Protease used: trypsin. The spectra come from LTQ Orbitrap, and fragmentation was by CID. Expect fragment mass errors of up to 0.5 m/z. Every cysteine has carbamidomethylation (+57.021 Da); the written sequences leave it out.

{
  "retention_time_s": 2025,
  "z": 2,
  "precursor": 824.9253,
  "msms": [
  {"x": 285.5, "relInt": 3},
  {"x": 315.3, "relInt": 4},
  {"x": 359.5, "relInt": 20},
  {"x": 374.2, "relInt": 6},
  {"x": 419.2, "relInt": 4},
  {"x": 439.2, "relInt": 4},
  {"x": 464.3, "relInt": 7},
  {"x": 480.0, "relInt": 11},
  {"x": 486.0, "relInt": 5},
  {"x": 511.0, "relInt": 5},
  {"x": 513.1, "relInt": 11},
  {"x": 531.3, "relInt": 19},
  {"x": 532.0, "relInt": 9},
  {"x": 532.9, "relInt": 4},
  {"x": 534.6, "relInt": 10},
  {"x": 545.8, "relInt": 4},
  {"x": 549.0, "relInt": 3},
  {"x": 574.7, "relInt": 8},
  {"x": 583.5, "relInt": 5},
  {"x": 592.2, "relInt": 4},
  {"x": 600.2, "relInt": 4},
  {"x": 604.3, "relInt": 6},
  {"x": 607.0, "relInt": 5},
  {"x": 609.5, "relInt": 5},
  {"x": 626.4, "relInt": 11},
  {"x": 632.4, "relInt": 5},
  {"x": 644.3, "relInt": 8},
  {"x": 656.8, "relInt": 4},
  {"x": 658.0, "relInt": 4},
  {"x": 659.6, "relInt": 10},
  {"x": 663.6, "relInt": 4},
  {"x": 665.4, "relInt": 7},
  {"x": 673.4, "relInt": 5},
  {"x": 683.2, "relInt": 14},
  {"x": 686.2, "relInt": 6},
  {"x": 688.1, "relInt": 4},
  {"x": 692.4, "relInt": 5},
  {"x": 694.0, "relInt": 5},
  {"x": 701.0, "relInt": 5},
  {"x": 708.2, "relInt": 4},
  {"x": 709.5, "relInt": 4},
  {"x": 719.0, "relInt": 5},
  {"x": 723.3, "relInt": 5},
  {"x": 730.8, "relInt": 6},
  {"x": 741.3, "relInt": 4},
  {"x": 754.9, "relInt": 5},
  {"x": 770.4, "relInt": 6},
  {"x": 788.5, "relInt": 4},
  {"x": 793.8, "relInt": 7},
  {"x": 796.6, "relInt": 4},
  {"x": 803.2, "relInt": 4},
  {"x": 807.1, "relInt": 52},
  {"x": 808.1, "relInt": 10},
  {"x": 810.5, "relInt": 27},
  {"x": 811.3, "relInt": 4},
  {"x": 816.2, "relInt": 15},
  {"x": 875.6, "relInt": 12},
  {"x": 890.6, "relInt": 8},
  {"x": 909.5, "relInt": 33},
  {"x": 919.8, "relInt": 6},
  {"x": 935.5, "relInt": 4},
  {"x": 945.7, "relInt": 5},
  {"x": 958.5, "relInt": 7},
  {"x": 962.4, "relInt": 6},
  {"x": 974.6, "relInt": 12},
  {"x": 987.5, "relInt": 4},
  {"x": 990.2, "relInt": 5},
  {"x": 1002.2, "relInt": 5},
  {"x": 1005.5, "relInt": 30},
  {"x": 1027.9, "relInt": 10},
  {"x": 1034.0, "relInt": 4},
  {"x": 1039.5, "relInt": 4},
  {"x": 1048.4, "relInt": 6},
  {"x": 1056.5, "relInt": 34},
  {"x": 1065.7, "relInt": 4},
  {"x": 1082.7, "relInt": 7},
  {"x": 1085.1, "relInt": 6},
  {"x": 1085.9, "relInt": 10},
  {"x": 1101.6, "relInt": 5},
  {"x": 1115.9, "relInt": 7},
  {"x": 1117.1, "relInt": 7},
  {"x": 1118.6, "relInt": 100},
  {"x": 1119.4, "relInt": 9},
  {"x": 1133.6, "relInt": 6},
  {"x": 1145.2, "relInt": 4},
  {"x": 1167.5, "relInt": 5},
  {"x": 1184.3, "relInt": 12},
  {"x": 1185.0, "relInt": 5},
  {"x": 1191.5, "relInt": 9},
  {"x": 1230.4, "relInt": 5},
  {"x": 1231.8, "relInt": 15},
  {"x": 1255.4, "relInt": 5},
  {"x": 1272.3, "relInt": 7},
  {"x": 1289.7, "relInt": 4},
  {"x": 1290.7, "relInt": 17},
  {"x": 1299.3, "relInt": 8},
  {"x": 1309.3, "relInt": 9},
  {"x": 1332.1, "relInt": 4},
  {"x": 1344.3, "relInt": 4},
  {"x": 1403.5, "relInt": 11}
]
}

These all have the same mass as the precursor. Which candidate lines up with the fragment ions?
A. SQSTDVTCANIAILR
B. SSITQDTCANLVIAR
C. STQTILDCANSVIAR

Candidate C, STQTILDCANSVIAR. The matched b and y ions number 3 for A, 5 for B and 15 for C.

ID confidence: confident, 99%
Identified fragments: 359.5 -> y3; 531.3 -> b5; 626.4 -> b6-18; 644.3 -> b6; 659.6 -> y6; 816.2 -> parent-18^2; 890.6 -> y8; 987.5 -> y9-18; 1005.5 -> y9; 1101.6 -> y10-17; 1118.6 -> y10; 1119.4 -> y10 isotope; 1191.5 -> b11; 1231.8 -> y11; 1290.7 -> b12; 1403.5 -> b13